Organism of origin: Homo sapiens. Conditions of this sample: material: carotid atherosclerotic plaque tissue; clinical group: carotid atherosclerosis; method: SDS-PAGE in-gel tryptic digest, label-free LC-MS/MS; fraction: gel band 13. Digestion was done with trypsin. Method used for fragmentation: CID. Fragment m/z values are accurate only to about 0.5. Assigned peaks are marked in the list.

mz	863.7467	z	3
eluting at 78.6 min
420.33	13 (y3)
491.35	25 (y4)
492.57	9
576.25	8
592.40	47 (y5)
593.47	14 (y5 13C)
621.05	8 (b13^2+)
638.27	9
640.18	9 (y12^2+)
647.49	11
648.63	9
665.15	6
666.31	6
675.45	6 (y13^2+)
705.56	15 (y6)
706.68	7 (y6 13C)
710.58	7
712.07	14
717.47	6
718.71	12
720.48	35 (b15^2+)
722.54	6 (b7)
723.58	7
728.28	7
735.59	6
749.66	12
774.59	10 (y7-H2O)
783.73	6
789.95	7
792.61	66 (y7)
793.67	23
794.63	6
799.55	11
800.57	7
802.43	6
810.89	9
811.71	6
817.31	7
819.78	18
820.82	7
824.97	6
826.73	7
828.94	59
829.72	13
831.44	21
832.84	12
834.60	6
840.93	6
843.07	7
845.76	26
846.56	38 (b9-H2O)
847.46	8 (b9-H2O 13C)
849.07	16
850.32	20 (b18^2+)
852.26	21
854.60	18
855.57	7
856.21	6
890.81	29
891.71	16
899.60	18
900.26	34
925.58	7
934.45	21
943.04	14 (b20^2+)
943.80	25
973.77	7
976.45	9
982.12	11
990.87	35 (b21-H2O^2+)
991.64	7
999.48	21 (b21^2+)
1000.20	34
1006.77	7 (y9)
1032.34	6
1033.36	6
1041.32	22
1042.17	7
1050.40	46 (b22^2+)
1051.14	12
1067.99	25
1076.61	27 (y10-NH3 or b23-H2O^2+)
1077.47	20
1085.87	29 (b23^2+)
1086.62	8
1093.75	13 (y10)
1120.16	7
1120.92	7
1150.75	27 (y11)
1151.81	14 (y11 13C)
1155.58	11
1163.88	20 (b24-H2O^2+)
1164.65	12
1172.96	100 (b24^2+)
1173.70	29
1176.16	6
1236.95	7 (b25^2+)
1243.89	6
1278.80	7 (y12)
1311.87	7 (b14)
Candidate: KGGSYTQAASSDSAQGSDVSLTAC[Propionamide]KV [85%]
Modifications: propionamide on C24
Chemical formula: C105H173N31O43S
Calculated monoisotopic mass: 2588.2024 Da
From protein: HLA class I histocompatibility antigen, A alpha chain (HLA-A, P04439)
Location: 340-365
Protein's organism: Homo sapiens
Measured neutral mass: 2588.218 Da
Order taken from the database: K1-Q7, A8-S13